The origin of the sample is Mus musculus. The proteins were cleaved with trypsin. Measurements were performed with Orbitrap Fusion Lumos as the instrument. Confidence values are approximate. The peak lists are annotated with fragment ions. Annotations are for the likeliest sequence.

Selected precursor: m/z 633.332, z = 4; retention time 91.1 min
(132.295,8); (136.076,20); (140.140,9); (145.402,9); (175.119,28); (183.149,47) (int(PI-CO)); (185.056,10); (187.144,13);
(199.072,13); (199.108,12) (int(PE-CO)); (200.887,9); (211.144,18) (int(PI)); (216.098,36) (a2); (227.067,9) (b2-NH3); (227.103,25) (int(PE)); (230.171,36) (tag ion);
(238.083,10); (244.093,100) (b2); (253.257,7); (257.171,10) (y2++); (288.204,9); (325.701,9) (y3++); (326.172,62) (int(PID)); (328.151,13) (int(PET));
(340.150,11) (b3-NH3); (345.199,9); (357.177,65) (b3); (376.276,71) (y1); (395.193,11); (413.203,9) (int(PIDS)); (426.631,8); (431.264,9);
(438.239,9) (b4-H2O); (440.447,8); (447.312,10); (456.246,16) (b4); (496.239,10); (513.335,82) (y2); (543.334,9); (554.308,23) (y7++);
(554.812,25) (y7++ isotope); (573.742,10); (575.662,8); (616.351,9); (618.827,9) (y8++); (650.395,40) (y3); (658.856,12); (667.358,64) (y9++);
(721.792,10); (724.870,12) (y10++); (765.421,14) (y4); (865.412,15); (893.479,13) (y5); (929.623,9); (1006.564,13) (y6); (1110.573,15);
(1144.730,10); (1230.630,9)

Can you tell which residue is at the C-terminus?
Lysine, written K.

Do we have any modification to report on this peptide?
Yes, the peptide bears a TMT 6/10/11-plex tag on K20.

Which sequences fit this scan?
1) NEIVPIDSTLDPETLQDHHK[TMT6plex] - 0.99

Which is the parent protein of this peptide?
Nesprin-1 (Syne1, Q6ZWR6), residues 8576 to 8595.

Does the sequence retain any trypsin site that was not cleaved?
Count: 0.